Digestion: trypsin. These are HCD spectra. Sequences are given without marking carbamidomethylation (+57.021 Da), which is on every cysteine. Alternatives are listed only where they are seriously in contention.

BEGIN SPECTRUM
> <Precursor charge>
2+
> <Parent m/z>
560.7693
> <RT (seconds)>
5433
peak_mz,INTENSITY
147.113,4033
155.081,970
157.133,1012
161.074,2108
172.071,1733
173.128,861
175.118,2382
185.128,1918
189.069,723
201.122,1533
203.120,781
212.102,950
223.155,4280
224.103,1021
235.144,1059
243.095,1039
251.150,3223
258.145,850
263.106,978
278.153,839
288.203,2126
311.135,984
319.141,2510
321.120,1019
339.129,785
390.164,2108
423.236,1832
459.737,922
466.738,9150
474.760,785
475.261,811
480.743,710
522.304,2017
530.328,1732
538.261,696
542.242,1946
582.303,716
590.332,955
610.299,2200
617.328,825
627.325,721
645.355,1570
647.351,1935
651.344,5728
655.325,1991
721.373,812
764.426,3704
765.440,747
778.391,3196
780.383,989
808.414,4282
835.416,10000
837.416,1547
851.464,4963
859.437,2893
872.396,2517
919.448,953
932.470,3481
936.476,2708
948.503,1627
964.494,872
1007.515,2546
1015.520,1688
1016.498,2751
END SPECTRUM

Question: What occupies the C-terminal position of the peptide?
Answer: K (lysine).

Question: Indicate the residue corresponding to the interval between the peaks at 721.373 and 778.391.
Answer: The spacing comes out at 57.018. That corresponds to glycine (G), residue mass 57.021.

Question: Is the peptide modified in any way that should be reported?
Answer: No, there is none to report.

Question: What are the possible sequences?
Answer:
1) GMPGGMAQLMK, 99%

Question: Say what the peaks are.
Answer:
835.416 → y8+
466.738 → y9++
147.113 → y1+
932.470 → y9+
778.391 → y7+
161.074 → a2+
542.242 → internal PGGMAQ
590.332 → y5+
212.102 → internal PGG
278.153 → y2+
721.373 → y6+
189.069 → b2+
Probably mixed in: NGPSLEVTFR [z=2] - b2+ 172.071, y1+ 175.118, y3+ 423.236, y4+ 522.304, y5+ 651.344, y6+ 764.426, y7+ 851.464